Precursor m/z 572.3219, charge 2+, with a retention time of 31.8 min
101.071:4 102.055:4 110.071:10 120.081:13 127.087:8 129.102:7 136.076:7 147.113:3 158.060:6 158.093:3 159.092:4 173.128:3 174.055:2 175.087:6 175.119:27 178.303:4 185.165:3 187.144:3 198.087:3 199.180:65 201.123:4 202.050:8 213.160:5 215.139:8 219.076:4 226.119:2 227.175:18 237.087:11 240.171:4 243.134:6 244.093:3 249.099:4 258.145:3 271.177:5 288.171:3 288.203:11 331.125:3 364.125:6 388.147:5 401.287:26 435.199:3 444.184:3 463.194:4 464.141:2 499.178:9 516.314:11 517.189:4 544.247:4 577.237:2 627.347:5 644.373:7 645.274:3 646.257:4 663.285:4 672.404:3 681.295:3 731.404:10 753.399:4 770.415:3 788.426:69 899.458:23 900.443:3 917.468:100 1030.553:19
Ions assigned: 917.468 (y8+) | 788.426 (y7+) | 199.180 (a2+) | 175.119 (y1+) | 401.287 (y3+) | 899.458 (y8-H2O+) | 1030.553 (y9+) | 227.175 (b2+) | 516.314 (y4+) | 288.203 (y2+) | 731.404 (y6+) | 215.139 (internal LE-CO) | 644.373 (y5+) | 243.134 (internal LE) | 271.177 (y2-NH3+) | 388.147 (internal GSQD) | 627.347 (y5-NH3+) | 102.055 (E immonium) | 101.071 (Q immonium) | 900.443 (y8-NH3+) | 770.415 (y7-H2O+) | 158.093 (y1-NH3+) | 244.093 (internal QD) | 331.125 (internal SQD)
Ranking:
1) LLEGSQDILR: 99%
Calculated monoisotopic mass: 1142.6295 Da; Precursor mass error: -0.3 ppm; Cleavages seen: 9 of 9; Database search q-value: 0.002; Source protein: Integrin alpha-2 domain-containing protein (O3P69_010183, A0AAW0TUQ6); Protein's organism: Scylla paramamosain; Measured neutral mass: 1142.629 Da

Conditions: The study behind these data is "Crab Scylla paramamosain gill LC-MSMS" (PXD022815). Sample organism: Scylla paramamosain. The protease used was trypsin. Note that the data were acquired on Orbitrap Fusion Lumos with HCD fragmentation.